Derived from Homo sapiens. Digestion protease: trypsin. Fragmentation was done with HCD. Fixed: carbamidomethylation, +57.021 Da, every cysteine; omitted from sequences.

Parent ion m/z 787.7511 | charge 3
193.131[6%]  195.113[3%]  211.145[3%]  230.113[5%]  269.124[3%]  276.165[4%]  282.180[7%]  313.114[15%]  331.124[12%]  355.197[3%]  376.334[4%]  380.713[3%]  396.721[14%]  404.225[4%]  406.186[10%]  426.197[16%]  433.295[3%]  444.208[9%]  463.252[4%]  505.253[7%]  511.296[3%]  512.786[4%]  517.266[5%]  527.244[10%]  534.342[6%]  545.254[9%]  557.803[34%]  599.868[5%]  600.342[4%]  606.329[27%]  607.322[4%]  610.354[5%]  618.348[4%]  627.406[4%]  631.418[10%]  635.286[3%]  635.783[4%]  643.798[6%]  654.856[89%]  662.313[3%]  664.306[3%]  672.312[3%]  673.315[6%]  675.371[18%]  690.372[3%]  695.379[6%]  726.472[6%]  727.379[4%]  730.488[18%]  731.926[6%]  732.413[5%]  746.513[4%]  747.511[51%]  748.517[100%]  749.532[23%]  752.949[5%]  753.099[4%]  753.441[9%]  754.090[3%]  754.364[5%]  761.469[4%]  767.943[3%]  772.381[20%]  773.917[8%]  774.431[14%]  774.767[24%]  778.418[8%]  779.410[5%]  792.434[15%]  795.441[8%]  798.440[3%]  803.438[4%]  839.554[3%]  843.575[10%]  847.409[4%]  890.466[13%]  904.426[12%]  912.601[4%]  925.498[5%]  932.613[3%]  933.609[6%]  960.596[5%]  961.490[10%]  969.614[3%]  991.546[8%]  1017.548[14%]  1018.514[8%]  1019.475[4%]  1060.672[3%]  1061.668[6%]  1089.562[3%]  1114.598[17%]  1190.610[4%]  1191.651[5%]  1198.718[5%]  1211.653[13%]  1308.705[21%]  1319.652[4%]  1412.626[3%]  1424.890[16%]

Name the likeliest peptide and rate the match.
1) (+43.01)-EGTLTQVPLAPPPPGAPPSPAPAR - 0.90

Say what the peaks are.
511.30 (y5); 695.38 (y7); 792.43 (y8); 396.72 (y8^2); 1017.55 (y11); 1114.60 (y12); 557.80 (y12^2); 1211.65 (y13); 606.33 (y13^2); 1308.71 (y14); 654.86 (y14^2); 690.37 (y15^2); 795.44 (y17^2); 331.12 (b3); 444.21 (b4); 545.25 (b5); 673.32 (b6); 772.38 (b7); 774.43 (y8-H2O); 313.11 (b3-H2O); 426.20 (b4-H2O); 527.24 (b5-H2O); 754.36 (b7-H2O); 282.18 (PLA internal)

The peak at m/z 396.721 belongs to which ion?
Assignment for m/z 396.721: y8^2, i.e. the last 8 residues (PPSPAPAR), charge 2+.

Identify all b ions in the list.
b3, b4, b5, b6 and b7.